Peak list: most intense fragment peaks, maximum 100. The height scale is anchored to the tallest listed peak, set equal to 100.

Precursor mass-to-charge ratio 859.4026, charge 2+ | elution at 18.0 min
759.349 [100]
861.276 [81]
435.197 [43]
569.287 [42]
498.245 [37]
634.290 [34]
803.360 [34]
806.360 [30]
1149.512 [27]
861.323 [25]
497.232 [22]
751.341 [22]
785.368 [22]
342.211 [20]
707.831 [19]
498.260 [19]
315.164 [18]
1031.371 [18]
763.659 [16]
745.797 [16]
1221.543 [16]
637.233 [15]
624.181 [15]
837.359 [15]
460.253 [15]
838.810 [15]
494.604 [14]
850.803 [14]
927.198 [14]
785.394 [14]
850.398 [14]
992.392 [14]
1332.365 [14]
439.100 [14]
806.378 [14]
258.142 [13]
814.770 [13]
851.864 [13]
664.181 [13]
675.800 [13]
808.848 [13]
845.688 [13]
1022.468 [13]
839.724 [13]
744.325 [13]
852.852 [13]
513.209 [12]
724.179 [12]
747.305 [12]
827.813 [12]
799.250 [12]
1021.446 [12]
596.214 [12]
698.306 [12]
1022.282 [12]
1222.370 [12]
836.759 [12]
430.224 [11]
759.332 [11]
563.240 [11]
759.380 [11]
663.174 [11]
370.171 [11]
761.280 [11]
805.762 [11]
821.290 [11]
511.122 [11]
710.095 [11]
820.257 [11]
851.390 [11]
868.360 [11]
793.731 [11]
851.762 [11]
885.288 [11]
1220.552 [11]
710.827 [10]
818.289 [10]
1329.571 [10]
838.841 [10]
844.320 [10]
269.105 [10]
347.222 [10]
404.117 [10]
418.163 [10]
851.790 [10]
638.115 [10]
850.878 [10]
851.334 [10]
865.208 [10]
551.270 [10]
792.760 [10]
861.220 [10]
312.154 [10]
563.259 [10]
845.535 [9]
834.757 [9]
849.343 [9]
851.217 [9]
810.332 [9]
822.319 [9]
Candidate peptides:
1. LSPAEAQSQTAAGAMER, high, 99%
Elemental formula: C69H116N22O27S
Monoisotopic mass: 1716.8101 Da
Neutral mass: 1716.791 Da
Assignments: 435.197 = y3; 563.259 = y5; 634.290 = y6; 806.378 = y8; 1021.446 = y10; 1149.512 = y11; 1220.552 = y12; 710.827 = y14++; 759.349 = y15++; 498.260 = b5; 569.287 = b6; 551.270 = b6-H2O; 850.398 = parent-H2O++; 850.878 = parent-NH3++; 497.232 = int. PAEAQ

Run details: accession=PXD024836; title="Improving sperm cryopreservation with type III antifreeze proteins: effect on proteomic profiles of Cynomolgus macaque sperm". Recorded for this sample: organism: Macaca fascicularis; material: sperm. Protease used: trypsin. Mass spectrometer: timsTOF Pro.